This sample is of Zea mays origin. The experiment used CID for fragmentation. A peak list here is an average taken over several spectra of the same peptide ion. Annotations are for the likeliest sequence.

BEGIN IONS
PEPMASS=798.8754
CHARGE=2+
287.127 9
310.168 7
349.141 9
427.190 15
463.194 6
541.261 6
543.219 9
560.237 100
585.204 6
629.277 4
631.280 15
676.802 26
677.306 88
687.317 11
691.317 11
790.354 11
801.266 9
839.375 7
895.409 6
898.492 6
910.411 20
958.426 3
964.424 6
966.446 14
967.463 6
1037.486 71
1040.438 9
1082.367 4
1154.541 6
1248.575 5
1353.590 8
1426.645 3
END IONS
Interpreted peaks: 287.13 b3, 349.14 y2, 427.19 b5-18, 463.19 y3, 541.26 b6-17, 543.22 y4-17, 560.24 y4, 631.28 y5, 687.32 b7, 691.32 y13(2+), 790.35 prec-17(2+), 839.38 y7, 895.41 b9, 910.41 y8, 966.45 b10, 967.46 b10 M+1, 1037.49 b11, 1248.58 b13
First choice: SQASALEAHAAPNC[+57.0215]K[+42.0106]
Chance of being right: 99%
Competing matches: nothing close
Modifications: carbamidomethylation on C14 and acetylation on K15; Formula: C65H105N21O24S; Calculated monoisotopic mass: 1595.7362 Da; Share of listed intensity explained: 65%; Backbone bonds with an ion: 9 of 14; From protein: Malate dehydrogenase, cytoplasmic (Q08062); Protein positions: 112-126; Protein's organism: Zea mays; Stretches of unproven order: S1-Q2, S4-E7, C14-K15